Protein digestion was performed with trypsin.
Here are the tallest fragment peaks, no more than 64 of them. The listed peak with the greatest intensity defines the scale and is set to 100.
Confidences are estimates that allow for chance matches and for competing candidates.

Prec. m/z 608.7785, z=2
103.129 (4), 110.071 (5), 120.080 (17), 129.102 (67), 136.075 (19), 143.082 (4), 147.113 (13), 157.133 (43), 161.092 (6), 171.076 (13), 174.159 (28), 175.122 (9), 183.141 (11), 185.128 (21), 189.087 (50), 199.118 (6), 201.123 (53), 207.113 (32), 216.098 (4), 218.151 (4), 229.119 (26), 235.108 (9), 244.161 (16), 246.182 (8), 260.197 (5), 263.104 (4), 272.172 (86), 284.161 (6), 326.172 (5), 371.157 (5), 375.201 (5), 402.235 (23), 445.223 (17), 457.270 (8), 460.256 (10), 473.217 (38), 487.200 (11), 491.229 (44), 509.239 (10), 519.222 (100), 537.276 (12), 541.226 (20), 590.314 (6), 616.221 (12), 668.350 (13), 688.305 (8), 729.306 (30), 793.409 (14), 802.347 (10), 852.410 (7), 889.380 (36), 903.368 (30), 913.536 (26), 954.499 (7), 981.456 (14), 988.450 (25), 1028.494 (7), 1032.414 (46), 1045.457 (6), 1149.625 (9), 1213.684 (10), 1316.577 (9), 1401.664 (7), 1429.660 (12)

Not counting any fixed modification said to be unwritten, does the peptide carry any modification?
No, nothing to report.

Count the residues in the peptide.
The peptide is 10 residues long.

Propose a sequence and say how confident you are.
- DIVSNWDDPR (fairly confident, 90%)

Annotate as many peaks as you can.
y1 = 175.122, a2 = 201.123, b2 = 229.119, y2 = 272.172, y5 = 688.305, y6 = 802.347, y7 = 889.380, y8 = 988.450

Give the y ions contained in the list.
y1, y2, y5, y6, y7 and y8.

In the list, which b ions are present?
b2.

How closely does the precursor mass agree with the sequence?
Theory gives m/z 608.7833; the error is then -7.9 ppm.

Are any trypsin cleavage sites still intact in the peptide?
It has none.